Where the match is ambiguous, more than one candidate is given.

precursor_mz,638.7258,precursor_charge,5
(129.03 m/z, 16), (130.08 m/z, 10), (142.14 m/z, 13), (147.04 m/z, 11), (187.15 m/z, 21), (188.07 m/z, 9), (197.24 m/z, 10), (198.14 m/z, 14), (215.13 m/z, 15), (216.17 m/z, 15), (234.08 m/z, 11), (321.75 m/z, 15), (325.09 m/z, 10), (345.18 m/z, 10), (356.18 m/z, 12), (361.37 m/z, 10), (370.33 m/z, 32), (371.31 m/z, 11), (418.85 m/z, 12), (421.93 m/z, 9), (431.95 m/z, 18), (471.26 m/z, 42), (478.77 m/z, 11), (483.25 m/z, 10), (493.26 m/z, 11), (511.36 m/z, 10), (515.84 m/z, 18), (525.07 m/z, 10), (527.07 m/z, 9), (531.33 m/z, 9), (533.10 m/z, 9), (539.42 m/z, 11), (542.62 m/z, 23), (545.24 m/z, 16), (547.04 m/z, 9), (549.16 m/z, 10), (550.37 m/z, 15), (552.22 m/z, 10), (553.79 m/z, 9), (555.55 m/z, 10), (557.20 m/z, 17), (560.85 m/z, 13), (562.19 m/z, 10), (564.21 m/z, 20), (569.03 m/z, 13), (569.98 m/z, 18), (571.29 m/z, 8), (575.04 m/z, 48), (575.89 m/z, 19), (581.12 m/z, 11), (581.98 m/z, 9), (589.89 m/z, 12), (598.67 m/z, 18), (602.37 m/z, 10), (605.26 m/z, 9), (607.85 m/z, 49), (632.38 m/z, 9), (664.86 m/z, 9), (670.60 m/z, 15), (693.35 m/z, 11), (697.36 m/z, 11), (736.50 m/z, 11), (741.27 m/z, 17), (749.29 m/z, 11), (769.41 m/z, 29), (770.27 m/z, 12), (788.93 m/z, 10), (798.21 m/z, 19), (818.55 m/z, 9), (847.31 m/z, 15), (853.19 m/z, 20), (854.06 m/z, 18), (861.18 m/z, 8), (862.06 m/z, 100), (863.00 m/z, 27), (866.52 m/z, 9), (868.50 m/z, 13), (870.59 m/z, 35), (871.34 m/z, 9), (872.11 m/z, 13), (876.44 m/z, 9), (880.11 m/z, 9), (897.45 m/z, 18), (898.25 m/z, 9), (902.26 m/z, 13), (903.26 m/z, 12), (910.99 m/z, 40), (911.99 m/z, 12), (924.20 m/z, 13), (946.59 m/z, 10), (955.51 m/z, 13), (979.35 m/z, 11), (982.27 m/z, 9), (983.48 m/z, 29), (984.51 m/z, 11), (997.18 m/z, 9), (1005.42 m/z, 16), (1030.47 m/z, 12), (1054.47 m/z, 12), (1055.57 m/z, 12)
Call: no peptide assigned
Precursor neutral mass: 3188.593 Da

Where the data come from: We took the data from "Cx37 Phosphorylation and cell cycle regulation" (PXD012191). The sample is from Mus musculus. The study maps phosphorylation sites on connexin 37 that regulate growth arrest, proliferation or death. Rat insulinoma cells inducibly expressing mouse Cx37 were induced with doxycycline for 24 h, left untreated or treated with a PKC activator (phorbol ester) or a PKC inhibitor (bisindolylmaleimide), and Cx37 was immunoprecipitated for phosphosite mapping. For these measurements the instrument was Orbitrap Fusion Lumos. Fragment tolerance: 0.5 m/z.